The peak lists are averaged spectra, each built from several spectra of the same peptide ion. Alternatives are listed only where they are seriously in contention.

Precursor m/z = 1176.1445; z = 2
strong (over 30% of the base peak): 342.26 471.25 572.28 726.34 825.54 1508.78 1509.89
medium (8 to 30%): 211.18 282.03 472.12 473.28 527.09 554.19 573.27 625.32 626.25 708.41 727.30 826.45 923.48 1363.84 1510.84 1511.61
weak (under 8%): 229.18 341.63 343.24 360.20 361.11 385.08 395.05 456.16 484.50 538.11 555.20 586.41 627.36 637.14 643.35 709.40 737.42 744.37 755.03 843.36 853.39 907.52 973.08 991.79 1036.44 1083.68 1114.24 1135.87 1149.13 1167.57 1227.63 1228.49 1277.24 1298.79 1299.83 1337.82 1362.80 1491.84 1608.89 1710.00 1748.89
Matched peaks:
ion	m/z
b2-H2O	211.18
b3	342.26
y3	360.20
b4	471.25
b4 13C	472.12
y4	473.28
b5-H2O	554.19
b5-H2O 13C	555.20
b5	572.28
b5 13C	573.27
y5	586.41
b6-H2O	625.32
b6	643.35
b7-H2O	726.34
b7-H2O 13C	727.30
b7	744.37
y14++	755.03
y8-H2O or b8-H2O	825.54
b9-NH3	923.48
y11	1227.63
y12	1298.79
y12 13C	1299.83
b13-H2O	1362.80
b13-NH3	1363.84
y14	1508.78
b17-NH3	1748.89
Sequence: [+42.0106]-SVIETATVPLAQQQAN[+0.9840]ALLNVK - near certain, 98%
Modifications: acetylation on the N-terminus and deamidation on N16
Theoretical neutral mass: 2350.2744 Da
Bond coverage: 11 of 21
Order not fixed by the main ion series: S1-I3, P9-L10, Q12-A17, N20-K22

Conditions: Sample: Escherichia coli. MS/MS fragmentation: HCD. Fragment m/z values are accurate only to about 0.5.